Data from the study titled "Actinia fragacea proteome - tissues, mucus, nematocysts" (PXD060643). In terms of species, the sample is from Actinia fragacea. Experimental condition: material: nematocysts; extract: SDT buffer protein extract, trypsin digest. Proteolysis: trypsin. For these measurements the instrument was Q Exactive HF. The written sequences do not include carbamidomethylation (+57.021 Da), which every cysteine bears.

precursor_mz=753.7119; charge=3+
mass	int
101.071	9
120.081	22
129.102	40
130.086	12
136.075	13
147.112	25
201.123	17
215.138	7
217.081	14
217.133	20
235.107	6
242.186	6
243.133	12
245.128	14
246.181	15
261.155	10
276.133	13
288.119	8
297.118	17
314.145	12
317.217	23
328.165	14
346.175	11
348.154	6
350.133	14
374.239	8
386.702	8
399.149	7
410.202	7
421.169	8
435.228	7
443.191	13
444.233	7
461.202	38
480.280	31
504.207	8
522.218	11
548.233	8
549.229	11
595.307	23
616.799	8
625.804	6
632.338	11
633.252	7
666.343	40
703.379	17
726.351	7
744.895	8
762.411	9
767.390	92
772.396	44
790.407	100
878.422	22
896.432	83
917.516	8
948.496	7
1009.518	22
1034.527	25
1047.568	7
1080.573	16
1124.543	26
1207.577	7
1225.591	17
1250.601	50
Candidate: KIFQDASPFTDLETADYAVK
Confidence: secure
Molecular formula: C103H155N23O34; Theoretical neutral mass: 2258.1107 Da; Precursor error: +1.4 ppm; Share of listed intensity explained: 84%; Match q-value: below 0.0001; Order not shown by the fragments: K1-I2, F3-D5
Identified fragments: 790.407 [b7], 767.390 [y7], 896.432 [y8], 1250.601 [b11], 772.396 [b7-18], 129.102 [y1-18], 666.343 [y6], 461.202 [int PFTD], 480.280 [y4], 1124.543 [y10], 1034.527 [b9], 147.112 [y1], 595.307 [y5], 317.217 [y3], 1009.518 [y9], 120.081 [immonium F], 878.422 [y8-18], 217.133 [int PF-28], 1225.591 [y11], 703.379 [b6], 246.181 [y2], 328.165 [int PFT-18], 350.133 [int ADY], 217.081 [int TD], 245.128 [int PF], 276.133 [int FQ], 136.075 [immonium Y], 243.133 [int LE], 130.086 [y1-17], 632.338 [b5], 346.175 [int PFT], 101.071 [immonium Q], 762.411 [a7], 421.169 [int ADYA], 288.119 [int TAD], 616.799 [b11-18^2], 386.702 [b7-18^2], 435.228 [b8-18^2], 215.138 [int LE-28], 1207.577 [y11-18], 726.351 [y13-18^2], 444.233 [b8^2], 242.186 [b2], 625.804 [b11^2], 235.107 [int YA]